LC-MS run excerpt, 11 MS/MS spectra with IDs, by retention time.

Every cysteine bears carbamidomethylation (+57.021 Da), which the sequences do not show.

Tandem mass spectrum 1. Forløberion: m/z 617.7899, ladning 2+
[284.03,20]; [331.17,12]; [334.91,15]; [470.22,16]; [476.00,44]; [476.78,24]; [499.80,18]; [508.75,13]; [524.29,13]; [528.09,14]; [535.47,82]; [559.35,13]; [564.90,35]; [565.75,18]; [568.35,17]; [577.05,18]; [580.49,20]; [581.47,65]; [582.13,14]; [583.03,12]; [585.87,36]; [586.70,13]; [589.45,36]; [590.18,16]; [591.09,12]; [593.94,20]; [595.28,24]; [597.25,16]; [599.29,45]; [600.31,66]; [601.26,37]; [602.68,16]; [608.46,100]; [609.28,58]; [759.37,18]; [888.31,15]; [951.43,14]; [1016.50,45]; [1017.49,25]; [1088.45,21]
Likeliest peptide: AM[Oxidation]QENNAELAK - 99%
Mods: oxidation on M2; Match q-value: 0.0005; Neutral mass: 1233.565 Da
Annotated peaks: y3+ (331.17), y9++ (508.75), b5+ (590.18), precursor-H2O++ (608.46), y7+ (759.37), y8+ (888.31), y9+ (1016.50), b10+ (1088.45)

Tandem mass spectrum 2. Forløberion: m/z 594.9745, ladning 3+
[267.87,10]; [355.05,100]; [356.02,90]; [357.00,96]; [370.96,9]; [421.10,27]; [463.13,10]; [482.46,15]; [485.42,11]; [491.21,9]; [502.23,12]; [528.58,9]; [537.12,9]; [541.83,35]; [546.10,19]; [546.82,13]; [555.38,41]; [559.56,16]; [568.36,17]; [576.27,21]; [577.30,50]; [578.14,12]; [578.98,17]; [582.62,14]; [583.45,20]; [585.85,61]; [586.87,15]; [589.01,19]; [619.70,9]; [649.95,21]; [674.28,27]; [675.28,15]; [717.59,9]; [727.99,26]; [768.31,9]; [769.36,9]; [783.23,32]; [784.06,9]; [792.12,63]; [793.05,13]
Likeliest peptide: SLQRPPTSNGAGADAAAAK - 99%
Mods: none; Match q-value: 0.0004; Neutral mass: 1781.902 Da
Annotated peaks: b9++ (491.21), y12++ (502.23), y6+ (546.10), b11++ (555.38), precursor-H2O+++ (589.01), y15++ (649.95), y8+ (674.28), y8+ isotope (675.28), y16++ (727.99), b17++ (783.23), y17++ (792.12)

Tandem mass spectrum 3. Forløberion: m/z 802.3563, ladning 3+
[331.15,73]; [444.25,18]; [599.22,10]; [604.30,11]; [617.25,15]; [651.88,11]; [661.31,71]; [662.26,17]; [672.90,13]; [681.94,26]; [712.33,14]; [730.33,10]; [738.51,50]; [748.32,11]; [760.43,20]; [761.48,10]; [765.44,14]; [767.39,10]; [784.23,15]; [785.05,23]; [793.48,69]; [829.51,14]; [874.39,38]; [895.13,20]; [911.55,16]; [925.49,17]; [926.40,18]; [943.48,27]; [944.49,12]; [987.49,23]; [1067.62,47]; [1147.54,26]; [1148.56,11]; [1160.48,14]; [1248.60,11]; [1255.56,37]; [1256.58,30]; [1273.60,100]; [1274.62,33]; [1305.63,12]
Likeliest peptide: NDCQVMQQQCCQQLAQIPR - 90%
Mods: only the fixed ones; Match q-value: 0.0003; Neutral mass: 2404.047 Da
Annotated peaks: b5-H2O+ (599.22), b5+ (617.25), b6-H2O+ (730.33), b6+ (748.32), y12++ (765.44), y13++ (829.51), y14++ (895.13), b14++ (911.55), b8-NH3+ (987.49), b17++ (1067.62), y10+ (1273.60), y10+ isotope (1274.62)

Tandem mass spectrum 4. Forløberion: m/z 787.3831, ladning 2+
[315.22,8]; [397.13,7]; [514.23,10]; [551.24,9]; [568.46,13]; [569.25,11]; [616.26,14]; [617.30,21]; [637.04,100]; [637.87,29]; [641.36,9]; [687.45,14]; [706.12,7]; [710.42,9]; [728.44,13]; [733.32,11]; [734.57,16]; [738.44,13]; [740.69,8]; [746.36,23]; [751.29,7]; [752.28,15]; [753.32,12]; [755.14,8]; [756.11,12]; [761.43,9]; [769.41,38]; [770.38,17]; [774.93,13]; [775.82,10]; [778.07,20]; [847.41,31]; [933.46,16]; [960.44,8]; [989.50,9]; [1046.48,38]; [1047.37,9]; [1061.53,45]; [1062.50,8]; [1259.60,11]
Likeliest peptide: ELDGILDSSEAEPAK - 90%
Mods: none; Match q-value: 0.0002; Neutral mass: 1572.752 Da
Annotated peaks: y3+ (315.22), b4-H2O+ (397.13), b6+ (641.36), a7+ (728.44), b7-H2O+ (738.44), y9+ (933.46), y10+ (1046.48), y10+ isotope (1047.37), b12+ (1259.60)

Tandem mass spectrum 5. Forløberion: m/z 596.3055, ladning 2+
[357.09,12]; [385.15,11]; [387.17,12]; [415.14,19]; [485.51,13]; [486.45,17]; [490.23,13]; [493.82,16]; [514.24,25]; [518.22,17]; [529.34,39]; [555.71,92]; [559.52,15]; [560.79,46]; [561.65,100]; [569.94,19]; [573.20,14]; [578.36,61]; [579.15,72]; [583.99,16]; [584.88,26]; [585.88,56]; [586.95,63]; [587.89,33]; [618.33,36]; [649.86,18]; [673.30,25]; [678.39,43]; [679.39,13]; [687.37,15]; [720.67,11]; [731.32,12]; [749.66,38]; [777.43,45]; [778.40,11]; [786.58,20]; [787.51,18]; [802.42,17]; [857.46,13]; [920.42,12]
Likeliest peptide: AEDVVSTMLAR - 90%
Mods: none; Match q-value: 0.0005; Neutral mass: 1190.596 Da
Annotated peaks: a4+ (387.17), b4+ (415.14), y4+ (490.23), b5+ (514.24), y10++ (560.79), precursor-H2O++ (586.95), y6+ (678.39), y6+ isotope (679.39), y7+ (777.43), y7+ isotope (778.40)

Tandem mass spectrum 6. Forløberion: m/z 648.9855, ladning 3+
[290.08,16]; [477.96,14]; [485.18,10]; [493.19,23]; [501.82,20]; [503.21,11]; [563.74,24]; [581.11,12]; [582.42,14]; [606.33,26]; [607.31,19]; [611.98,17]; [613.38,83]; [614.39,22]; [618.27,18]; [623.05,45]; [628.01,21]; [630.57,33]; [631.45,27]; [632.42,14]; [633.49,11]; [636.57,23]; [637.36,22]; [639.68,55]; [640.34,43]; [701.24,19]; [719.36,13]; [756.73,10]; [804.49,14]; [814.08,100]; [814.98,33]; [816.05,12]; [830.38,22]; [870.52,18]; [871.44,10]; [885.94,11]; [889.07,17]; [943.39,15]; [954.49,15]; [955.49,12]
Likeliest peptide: EHAIANGPIVLEM[Oxidation]DTYR - 90%
Mods: oxidation on M13; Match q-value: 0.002; Neutral mass: 1943.935 Da
Annotated peaks: b10++ (501.82), b12++ (623.05), y5+ (701.24), y14++ or b15++ (804.49), y6+ (830.38), b16++ (885.94), y7+ (943.39)

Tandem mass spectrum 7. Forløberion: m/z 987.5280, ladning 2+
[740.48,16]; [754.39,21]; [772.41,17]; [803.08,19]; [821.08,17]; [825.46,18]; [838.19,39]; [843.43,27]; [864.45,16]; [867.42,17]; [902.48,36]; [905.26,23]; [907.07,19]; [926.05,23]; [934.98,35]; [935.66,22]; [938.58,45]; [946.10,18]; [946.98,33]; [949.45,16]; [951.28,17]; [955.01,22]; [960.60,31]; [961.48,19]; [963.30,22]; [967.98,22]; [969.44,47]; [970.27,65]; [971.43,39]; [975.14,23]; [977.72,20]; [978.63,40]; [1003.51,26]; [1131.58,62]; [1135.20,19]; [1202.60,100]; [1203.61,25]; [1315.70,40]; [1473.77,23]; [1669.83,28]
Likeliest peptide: ASATAVSAIAQTNQELLASK - 90%
Mods: none; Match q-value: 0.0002; Neutral mass: 1973.041 Da
Annotated peaks: b9-H2O+ (754.39), b9+ (772.41), b10-H2O+ (825.46), b10+ (843.43), y8+ (902.48), precursor-H2O++ (978.63), y9+ (1003.51), y10+ (1131.58), y11+ (1202.60), y11+ isotope (1203.61), y12+ (1315.70), y14+ (1473.77), b17+ (1669.83)

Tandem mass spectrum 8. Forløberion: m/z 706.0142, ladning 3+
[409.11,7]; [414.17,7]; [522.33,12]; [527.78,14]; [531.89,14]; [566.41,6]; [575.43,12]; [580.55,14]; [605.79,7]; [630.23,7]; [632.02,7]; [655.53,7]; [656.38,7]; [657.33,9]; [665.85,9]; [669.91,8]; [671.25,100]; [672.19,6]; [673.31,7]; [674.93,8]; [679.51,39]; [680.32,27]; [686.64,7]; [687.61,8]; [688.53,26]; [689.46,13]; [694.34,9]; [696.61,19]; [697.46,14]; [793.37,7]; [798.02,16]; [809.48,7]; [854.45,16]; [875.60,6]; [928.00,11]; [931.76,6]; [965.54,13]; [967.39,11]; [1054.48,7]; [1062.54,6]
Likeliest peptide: AGDPEAGGGAALSPTDQVLFSR - 90%
Mods: none; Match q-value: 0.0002; Neutral mass: 2115.021 Da
Annotated peaks: y3+ (409.11), y4+ (522.33), b13++ (527.78), y9++ (531.89), y10++ (575.43), y11++ (632.02), b18++ (798.02), b11+ or b19++ (854.45), b20++ or y19-H2O++ (928.00), y8+ (965.54), b12+ (967.39), b13+ (1054.48), y9+ (1062.54)

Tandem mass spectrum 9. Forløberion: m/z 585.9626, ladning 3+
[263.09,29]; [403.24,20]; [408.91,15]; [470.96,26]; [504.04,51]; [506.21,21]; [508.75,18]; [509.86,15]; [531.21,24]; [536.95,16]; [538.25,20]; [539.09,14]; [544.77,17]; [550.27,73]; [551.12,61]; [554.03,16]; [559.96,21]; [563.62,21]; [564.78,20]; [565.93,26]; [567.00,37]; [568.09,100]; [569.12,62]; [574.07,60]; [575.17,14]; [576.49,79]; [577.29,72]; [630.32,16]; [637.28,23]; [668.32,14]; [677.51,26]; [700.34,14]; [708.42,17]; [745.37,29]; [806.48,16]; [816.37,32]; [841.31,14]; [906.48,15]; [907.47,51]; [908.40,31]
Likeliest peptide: ETDPLVDAVADNLLDR - 90%
Mods: none; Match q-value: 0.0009; Neutral mass: 1754.866 Da
Annotated peaks: y3+ (403.24), y7++ (408.91), b9++ (470.96), b10++ (506.21), b5-H2O+ (538.25), b11++ (563.62), y5+ (630.32), b6-H2O+ (637.28), b13-H2O++ (668.32), b13++ (677.51), y6+ (745.37), y7+ (816.37), b8+ (841.31)

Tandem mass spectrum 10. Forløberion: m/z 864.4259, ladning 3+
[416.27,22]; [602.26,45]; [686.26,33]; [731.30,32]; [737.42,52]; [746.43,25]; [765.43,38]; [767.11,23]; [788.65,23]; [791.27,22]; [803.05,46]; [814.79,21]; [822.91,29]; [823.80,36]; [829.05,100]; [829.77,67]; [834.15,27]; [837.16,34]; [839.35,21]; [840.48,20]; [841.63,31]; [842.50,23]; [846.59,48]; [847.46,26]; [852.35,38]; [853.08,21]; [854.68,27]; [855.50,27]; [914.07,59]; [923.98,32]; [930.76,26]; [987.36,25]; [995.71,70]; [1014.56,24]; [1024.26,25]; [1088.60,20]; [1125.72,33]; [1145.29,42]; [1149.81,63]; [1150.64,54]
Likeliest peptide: ELIDMYSGPDVVTAIQQEGELQR - 90%
Mods: none; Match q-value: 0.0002; Neutral mass: 2590.256 Da
Annotated peaks: y3+ (416.27), y5+ or b5+ (602.26), y12++ (686.26), y6+ (731.30), b14++ (746.43), b6+ (765.43), b15++ (803.05), b7+ (852.35), y17++ (914.07), b17++ (930.76), y8+ (987.36), y18++ or b18++ (995.71), b19++ (1024.26), b20++ (1088.60), b21++ (1145.29)

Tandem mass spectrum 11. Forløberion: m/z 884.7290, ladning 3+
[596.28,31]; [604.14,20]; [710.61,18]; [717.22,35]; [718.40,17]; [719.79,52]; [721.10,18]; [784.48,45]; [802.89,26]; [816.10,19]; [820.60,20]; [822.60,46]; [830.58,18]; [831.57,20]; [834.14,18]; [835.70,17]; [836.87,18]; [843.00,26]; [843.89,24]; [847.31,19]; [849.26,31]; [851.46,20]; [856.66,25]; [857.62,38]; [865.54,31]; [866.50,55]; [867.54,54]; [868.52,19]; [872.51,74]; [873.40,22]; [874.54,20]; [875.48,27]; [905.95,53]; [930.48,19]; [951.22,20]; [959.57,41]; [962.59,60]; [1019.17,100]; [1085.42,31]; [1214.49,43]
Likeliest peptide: IGMAFDVMGYEPFQDSFLDDQAR - 90%
Mods: none; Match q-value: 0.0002; Neutral mass: 2651.165 Da
Annotated peaks: y5+ (604.14), y6+ (717.22), y6+ isotope (718.40), y12++ (719.79), y13++ (784.48), b8-H2O+ or y7-NH3+ (847.31), b15++ (851.46), b8+ or y14++ (865.54), y8+ or y16-H2O++ (951.22), b17-H2O++ or y16++ (959.57), b10+ (1085.42), b11+ (1214.49)

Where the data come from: For digestion, trypsin was used. Fragmentation = CID. MS2 resolution: low (0.5 m/z tolerance).